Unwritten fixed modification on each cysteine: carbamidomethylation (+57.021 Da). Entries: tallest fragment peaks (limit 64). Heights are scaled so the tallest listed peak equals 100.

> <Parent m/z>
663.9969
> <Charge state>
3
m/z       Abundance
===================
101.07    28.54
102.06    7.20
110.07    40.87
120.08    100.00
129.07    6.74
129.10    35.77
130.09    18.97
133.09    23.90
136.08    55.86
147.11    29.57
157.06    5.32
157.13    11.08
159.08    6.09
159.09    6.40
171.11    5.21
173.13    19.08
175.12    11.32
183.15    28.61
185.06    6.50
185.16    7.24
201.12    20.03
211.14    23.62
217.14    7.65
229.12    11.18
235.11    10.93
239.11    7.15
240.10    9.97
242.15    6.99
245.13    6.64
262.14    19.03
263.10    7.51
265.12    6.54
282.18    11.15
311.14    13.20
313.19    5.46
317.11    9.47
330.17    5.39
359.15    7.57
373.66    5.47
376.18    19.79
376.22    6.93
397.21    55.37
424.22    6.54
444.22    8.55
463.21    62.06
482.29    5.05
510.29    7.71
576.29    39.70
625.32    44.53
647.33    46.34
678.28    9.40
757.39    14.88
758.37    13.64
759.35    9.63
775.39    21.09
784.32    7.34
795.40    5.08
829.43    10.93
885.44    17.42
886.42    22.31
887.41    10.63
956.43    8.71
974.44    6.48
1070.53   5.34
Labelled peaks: 147.11 y1 +K, 262.14 y2 +D, 376.18 y3 +N, 463.21 y4 +S, 576.29 y5 +L, 647.33 y6 +A, 775.39 y7 +Q, 211.14 b2 +PL, 282.18 b3 +A, 397.21 b4 +D, 510.29 b5 +I, 625.32 b6 +D, 887.41 b8 +FD, 974.44 b9 +S, 129.10 y1-H2O, 130.09 y1-NH3, 359.15 y3-NH3, 757.39 y7-H2O, 758.37 y7-NH3, 885.44 y8-H2O, 886.42 y8-NH3, 956.43 b9-H2O, 183.15 a2, 173.13 internal SL-CO, 201.12 internal SL, 229.12 internal DI, 235.11 internal DF-CO, 242.15 internal LQ, 263.10 internal DF, 313.19 internal QAL, 317.11 internal SND, 101.07 Q immonium, 120.08 F immonium
Sequences that fit:
1) PLADIDFDSLQQALSNDK (99%)
Modifications: none | Formula: C86H136N22O32 | Matched intensity: 70% | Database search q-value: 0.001 | Order not fixed by the main ion series: P1-L2, F7-D8, L10-Q11

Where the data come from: Cleavage enzyme: trypsin. MS instrument: Q Exactive. Peaks come from MaxQuant's processed lists, in which most multiply charged fragments are given as 1+.